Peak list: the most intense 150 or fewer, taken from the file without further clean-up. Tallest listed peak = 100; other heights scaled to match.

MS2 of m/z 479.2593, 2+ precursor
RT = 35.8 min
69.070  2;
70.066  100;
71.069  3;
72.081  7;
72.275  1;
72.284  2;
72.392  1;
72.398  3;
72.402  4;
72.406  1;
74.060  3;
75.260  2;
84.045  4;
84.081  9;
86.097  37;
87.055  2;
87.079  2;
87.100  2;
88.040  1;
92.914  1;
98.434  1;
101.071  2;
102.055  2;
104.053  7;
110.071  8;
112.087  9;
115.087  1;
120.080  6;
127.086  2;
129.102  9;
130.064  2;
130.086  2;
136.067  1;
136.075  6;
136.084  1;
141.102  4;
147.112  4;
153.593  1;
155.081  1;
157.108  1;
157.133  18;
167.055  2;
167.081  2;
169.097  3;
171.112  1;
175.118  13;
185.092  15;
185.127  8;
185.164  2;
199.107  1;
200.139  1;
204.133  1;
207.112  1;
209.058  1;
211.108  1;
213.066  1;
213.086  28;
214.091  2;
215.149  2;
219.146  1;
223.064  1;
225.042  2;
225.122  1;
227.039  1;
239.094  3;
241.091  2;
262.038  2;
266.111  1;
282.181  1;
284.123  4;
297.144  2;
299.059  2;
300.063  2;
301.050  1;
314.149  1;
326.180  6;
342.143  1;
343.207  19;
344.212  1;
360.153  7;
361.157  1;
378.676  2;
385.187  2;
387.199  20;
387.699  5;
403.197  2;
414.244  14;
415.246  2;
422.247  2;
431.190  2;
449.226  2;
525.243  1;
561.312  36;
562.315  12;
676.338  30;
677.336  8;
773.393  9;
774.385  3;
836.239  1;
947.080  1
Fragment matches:
| m/z | ion |
|---|---|
| 70.066 | imm P |
| 71.069 | imm P 13C |
| 86.097 | imm L/I |
| 87.100 | imm L/I 13C |
| 88.040 | imm D |
| 112.087 | imm R-NH3 |
| 120.080 | imm F |
| 141.102 | int AP-CO |
| 157.108 | y1-H2O |
| 157.133 | a2 |
| 169.097 | int AP |
| 175.118 | y1 |
| 185.092 | int PD-CO |
| 185.127 | b2 |
| 213.086 | int PD |
| 214.091 | int PD 13C |
| 282.181 | b3 |
| 284.123 | int APD |
| 326.180 | y3-NH3 |
| 343.207 | y3 |
| 344.212 | y3 13C |
| 360.153 | int PDF |
| 361.157 | int PDF 13C |
| 387.199 | y7^2 |
| 387.699 | y7^2 13C |
| 414.244 | y4 |
| 415.246 | y4 13C |
| 431.190 | int APDF |
| 561.312 | y5 |
| 562.315 | y5 13C |
| 676.338 | y6 |
| 677.336 | y6 13C |
| 773.393 | y7 |
Top candidate: LAPDFAPAR
Conf.: 99%
Mods: none; Explained intensity: 74%; Protein match: Uncharacterized protein (NITMOv2_4861, A0A0K2GK44); Residues: 159-167; Protein's organism: Nitrospira moscoviensis; Order not shown by the fragments: L1-A2, P7-A8

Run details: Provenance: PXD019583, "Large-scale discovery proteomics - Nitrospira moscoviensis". The sample was taken from Nitrospira moscoviensis. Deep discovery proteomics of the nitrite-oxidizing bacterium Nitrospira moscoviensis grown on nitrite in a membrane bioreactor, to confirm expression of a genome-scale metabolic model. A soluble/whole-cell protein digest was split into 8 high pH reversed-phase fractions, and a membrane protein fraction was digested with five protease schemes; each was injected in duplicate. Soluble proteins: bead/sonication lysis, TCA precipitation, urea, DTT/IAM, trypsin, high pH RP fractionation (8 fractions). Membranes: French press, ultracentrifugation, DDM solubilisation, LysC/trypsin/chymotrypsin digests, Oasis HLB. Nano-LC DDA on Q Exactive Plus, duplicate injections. The digesting enzyme was trypsin.